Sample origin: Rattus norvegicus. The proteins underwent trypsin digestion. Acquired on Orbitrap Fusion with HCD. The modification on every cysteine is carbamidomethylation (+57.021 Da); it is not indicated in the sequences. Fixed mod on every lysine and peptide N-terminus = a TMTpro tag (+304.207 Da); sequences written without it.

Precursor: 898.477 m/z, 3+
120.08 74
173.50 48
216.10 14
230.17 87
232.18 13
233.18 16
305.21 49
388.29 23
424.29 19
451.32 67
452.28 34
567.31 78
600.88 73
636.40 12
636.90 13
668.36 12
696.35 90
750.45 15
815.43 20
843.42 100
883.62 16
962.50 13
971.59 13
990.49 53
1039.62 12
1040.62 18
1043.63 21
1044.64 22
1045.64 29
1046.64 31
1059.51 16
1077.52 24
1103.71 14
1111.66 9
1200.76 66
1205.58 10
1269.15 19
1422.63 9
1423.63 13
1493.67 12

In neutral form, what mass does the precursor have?
Neutral mass = 3 × (m/z − 1.00728) = 2692.409 Da.

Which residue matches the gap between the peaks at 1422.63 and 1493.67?
The difference is 71.04, which corresponds to alanine (A), residue mass 71.04.

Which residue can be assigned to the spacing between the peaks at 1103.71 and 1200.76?
The gap is 97.05, which matches proline (P), residue mass 97.05.

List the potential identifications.
FDEFFSQGCAPGYKK
Probability: 99%
Not ruled out: none close

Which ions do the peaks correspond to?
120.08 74 F immonium
173.50 48 unknown
216.10 14 int. SQ
230.17 87 unknown
232.18 13 unknown
233.18 16 unknown
305.21 49 cleaved tag
388.29 23 unknown
424.29 19 a1
451.32 67 y1
452.28 34 b1
567.31 78 b2
600.88 73 y5(2+)
636.40 12 y6(2+)
636.90 13 y6(2+) iso1
668.36 12 a3
696.35 90 b3
750.45 15 int. PGYK
815.43 20 a4
843.42 100 b4
883.62 16 y2
962.50 13 a5
971.59 13 unknown
990.49 53 b5
1039.62 12 unknown
1040.62 18 unknown
1043.63 21 unknown
1044.64 22 unknown
1045.64 29 unknown
1046.64 31 unknown
1059.51 16 b6-18
1077.52 24 b6
1103.71 14 y4
1111.66 9 unknown
1200.76 66 y5
1205.58 10 b7
1269.15 19 unknown
1422.63 9 b9
1423.63 13 b9 iso1
1493.67 12 b10

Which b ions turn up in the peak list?
b1, b2, b3, b4, b5, b6, b7, b9 and b10.